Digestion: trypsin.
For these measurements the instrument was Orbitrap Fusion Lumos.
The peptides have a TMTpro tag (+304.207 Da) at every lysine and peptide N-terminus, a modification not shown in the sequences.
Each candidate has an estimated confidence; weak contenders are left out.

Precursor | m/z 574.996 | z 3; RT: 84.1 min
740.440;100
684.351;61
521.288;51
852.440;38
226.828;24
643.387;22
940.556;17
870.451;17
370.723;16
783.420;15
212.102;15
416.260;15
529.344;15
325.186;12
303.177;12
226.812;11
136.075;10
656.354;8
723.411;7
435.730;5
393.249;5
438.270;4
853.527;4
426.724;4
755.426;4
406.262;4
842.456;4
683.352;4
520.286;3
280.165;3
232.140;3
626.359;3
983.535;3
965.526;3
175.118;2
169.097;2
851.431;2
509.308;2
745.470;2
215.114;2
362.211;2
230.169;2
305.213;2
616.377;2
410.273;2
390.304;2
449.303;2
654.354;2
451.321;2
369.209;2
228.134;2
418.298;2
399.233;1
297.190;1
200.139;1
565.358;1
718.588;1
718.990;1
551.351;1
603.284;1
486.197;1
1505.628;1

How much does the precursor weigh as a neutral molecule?
A neutral mass of 1721.966 Da follows from (m/z − 1.00728) × 3.

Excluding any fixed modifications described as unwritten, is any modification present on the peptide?
No modification to report.

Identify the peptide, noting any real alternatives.
TDYVSLPNLLAGR
Match confidence: very high, 99%

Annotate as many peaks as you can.
136.075 (Imm-Y), 175.118 (y1), 200.139 (NL-28 internal), 212.102 (PN internal), 215.114 (y2-17), 228.134 (NL internal), 232.140 (y2), 303.177 (y3), 305.213 (tag ion), 325.186 (LPN internal), 362.211 (y7-17^2), 370.723 (y7^2), 399.233 (y4-17), 406.262 (b1), 416.260 (y4), 438.270 (LPNL internal), 509.308 (PNLLA internal), 521.288 (b2), 529.344 (y5), 626.359 (y6-17), 643.387 (y6), 656.354 (a3), 684.351 (b3), 723.411 (y7-17), 740.440 (y7), 755.426 (a4), 783.420 (b4), 842.456 (a5), 852.440 (b5-18), 853.527 (y8), 870.451 (b5), 940.556 (y9), 965.526 (b6-18), 983.535 (b6)

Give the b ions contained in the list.
b1, b2, b3, b4, b5 and b6.

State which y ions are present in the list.
y1, y2, y3, y4, y5, y6, y7, y8 and y9.